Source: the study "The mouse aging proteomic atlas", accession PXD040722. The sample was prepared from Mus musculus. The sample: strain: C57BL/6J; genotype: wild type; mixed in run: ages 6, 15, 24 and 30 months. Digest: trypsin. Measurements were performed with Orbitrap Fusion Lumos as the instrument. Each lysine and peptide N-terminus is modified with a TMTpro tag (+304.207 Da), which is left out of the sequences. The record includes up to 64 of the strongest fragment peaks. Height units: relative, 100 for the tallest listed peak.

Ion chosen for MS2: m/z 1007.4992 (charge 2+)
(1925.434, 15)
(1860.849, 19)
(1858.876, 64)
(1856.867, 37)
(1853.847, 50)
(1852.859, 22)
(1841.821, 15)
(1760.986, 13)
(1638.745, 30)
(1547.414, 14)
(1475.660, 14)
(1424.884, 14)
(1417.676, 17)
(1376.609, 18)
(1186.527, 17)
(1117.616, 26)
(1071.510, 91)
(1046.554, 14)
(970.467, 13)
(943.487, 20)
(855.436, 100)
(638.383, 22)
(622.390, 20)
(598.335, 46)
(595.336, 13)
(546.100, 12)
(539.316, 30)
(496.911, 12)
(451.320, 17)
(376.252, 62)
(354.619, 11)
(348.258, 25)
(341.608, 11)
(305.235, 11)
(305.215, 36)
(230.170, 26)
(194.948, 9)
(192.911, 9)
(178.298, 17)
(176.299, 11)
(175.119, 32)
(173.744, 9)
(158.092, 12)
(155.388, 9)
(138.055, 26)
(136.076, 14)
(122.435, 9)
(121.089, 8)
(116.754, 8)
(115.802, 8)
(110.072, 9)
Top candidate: AYVW[+3.9949]DTDQEYLFR (strong)
Mods: oxidation to kynurenine on W4
Chemical formula: C87[13C]7H133N19[15N]2O28
Calculated monoisotopic mass: 2012.9804 Da
Precursor mass error: +1.7 ppm
Bonds covered: 9 of 12
Species: Mus musculus
Peak annotations: Y immonium = 136.076; y1-NH3 = 158.092; y1 = 175.119; intact tag = 305.215; a1 = 348.258; b1 = 376.252; b2 = 539.316; y4 = 598.335; b3 = 638.383; y6 = 855.436; b5 = 943.487; y7 = 970.467; y8 = 1071.510; y9 = 1186.527; y10 = 1376.609; y12 = 1638.745